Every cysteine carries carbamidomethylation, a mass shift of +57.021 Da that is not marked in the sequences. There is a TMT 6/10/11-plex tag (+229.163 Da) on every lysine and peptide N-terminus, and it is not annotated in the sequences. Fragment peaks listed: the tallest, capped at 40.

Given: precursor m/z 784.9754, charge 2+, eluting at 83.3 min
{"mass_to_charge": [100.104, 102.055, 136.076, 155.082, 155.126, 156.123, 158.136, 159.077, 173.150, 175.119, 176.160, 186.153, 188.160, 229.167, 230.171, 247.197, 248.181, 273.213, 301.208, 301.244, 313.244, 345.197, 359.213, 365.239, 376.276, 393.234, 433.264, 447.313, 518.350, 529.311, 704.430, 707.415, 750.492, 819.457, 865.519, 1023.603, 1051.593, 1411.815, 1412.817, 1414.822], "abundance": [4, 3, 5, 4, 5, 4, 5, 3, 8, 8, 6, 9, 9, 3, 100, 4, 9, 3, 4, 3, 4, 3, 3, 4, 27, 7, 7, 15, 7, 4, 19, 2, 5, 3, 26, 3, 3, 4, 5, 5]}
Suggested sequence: YKDWAAK [99%]
Modified residues: only the fixed ones; Mass error: +2.0 ppm; Explained intensity: 64%; Protein: V-type proton ATPase subunit E (EHUX00137_LOCUS45757, A0A7S3TX83); Taxon: Emiliania huxleyi
Ions assigned:
y1+	376.276
y2+	447.313
y3+	518.350
y4+	704.430
y5+	819.457
b1+	393.234
b2+	750.492
b3+	865.519
b4+	1051.593
a1+	365.239
a4+	1023.603
imm(Y)	136.076
whole tag	230.171

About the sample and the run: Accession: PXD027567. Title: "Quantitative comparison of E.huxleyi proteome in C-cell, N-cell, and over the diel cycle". In terms of species, the sample is from Emiliania huxleyi. Cleavage enzyme: trypsin. Note that the data were acquired on Q Exactive HF with HCD fragmentation.